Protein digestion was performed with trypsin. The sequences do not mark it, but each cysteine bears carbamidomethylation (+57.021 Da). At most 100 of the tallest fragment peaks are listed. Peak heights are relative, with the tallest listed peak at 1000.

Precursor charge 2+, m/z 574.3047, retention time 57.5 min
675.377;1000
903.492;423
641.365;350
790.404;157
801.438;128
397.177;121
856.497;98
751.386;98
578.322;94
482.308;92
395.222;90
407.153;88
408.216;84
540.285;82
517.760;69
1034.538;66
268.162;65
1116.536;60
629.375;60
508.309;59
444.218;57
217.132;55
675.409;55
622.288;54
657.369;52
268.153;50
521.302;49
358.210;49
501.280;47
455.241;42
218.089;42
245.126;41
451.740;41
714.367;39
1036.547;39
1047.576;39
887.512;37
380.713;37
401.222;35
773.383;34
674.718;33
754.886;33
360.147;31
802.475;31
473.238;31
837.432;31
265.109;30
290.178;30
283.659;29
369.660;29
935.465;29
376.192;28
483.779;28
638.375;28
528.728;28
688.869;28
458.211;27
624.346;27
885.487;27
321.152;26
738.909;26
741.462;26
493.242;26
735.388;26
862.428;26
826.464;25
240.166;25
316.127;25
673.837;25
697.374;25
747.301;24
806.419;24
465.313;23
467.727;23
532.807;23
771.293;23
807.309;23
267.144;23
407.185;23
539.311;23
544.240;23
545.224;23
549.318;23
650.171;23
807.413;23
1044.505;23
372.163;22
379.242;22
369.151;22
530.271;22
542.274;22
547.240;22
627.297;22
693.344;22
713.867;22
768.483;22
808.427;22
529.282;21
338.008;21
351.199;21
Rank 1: IMLDPGIGFGK
Probability correct: 0.99
Modified residues: none
Calculated mass: 1146.6107 Da
Share of listed intensity explained: 40%
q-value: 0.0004
Ions assigned: 217.132: a2 | 245.126: b2 | 268.162: internal PGI | 351.199: y3 | 358.210: b3 | 408.216: y4 | 473.238: b4 | 517.760: y10²⁺ | 521.302: y5 | 578.322: y6 | 675.377: y7 | 773.383: y8-NH3 | 790.404: y8 | 885.487: y9-H2O | 903.492: y9 | 1034.538: y10